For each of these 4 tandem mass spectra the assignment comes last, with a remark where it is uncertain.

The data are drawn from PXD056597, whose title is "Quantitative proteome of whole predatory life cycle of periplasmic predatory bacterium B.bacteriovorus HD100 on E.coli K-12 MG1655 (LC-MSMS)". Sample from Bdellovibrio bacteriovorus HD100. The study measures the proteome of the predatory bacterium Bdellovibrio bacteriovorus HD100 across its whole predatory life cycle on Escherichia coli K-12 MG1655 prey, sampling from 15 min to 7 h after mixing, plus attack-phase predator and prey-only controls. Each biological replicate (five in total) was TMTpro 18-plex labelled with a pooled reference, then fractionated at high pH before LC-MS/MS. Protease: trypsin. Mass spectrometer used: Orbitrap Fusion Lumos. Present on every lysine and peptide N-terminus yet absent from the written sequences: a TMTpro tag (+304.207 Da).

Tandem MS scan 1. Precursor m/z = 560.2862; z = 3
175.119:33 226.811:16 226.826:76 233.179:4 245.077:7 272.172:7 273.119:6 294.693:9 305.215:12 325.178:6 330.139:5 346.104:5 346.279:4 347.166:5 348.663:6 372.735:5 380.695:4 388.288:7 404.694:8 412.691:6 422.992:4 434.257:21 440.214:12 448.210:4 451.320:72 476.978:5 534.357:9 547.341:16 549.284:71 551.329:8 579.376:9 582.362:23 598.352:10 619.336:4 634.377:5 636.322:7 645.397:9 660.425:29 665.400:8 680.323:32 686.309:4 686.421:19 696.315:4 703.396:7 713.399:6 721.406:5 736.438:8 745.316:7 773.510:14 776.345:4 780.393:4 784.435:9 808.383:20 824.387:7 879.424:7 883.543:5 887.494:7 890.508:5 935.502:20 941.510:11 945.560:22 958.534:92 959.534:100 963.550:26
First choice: EDMQAAM[+15.9949]MK (prob. 60%) or EDM[+15.9949]QAAMMK (prob. 35%)
Identified fragments for the first candidate: 305.215: cleaved tag; 434.257: b1; 451.320: y1; 549.284: b2; 582.362: y2; 665.400: y3-CH4SO; 680.323: b3; 736.438: y4-CH4SO; 780.393: a4; 808.383: b4; 879.424: b5

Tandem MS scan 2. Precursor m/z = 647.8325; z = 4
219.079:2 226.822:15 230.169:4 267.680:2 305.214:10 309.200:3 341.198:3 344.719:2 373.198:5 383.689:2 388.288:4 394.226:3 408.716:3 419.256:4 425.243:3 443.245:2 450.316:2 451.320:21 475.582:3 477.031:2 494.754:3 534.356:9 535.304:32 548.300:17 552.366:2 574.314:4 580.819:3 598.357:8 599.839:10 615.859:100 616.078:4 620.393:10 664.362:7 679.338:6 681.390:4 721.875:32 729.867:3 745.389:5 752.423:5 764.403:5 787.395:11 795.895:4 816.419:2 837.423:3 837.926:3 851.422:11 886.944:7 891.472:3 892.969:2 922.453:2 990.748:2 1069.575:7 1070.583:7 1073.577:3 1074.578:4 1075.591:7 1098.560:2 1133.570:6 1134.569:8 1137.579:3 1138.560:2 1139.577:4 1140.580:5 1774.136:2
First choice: NEMSKEDMQAAM[+15.9949]M[+15.9949]K (prob. 99%)
Intensity explained: 39%
Identified fragments: 305.214: cleaved tag; 341.198: y3-CH4SO(2+); 373.198: y3(2+); 408.716: y4(2+); 419.256: b1; 451.320: y1; 534.356: y2-CH4SO; 548.300: b2; 598.357: y2; 599.839: b5(2+); 664.362: b6(2+); 679.338: b3; 681.390: y3-CH4SO; 721.875: b7(2+); 745.389: y3; 752.423: y4-CH4SO; 787.395: b8(2+); 816.419: y4; 851.422: b9(2+); 886.944: b10(2+); 922.453: b11(2+)

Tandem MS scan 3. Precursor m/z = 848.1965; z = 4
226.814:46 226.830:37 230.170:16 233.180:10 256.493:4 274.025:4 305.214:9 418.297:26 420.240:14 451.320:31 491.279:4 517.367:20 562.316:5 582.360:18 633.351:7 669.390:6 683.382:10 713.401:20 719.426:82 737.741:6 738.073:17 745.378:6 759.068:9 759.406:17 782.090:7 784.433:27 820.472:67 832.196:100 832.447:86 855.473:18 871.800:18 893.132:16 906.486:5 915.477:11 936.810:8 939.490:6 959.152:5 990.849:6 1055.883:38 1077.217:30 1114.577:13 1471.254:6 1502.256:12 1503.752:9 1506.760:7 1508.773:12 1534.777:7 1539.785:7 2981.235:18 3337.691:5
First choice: DAAAGKNEM[+15.9949]SKEDMQAAMMK (prob. 95%)
Intensity explained: 43%
Identified fragments: 305.214: cleaved tag; 420.240: b1; 451.320: y1; 491.279: b2; 562.316: b3; 582.360: y2; 633.351: b4; 683.382: b8(2+); 713.401: y3; 759.406: b13(3+); 784.433: y4; 832.196: parent-CH4SO(4+); 832.447: parent-CH4SO(4+) 13C; 855.473: y5; 893.132: b17(3+); 936.810: b18(3+); 939.490: y11(2+); 990.849: y19(3+); 1114.577: y7

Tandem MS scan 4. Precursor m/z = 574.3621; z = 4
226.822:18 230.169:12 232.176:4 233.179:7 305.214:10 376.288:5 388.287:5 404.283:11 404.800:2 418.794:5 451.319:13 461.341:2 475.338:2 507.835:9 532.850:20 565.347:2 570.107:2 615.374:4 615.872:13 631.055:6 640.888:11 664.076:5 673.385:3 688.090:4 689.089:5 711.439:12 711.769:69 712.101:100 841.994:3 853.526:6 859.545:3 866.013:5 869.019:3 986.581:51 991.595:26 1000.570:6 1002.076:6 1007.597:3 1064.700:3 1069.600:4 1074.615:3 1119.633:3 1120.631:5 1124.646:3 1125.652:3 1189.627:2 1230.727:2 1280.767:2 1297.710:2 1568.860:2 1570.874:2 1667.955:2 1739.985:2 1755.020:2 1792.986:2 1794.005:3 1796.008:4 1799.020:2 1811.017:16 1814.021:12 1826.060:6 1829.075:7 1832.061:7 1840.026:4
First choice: VKLDTDMKK (prob. 99%)
Intensity explained: 21%
Identified fragments: 305.214: cleaved tag; 376.288: a1; 404.283: b1; 418.794: b2(2+); 451.319: y1; 475.338: b3(2+); 507.835: y3(2+); 532.850: b4(2+); 565.347: y4(2+); 570.107: parent-NH3(4+); 615.374: b8(3+); 615.872: y5(2+); 631.055: y8(3+); 640.888: b6(2+); 673.385: y6(2+); 1064.700: b4; 1230.727: y5; 1280.767: b6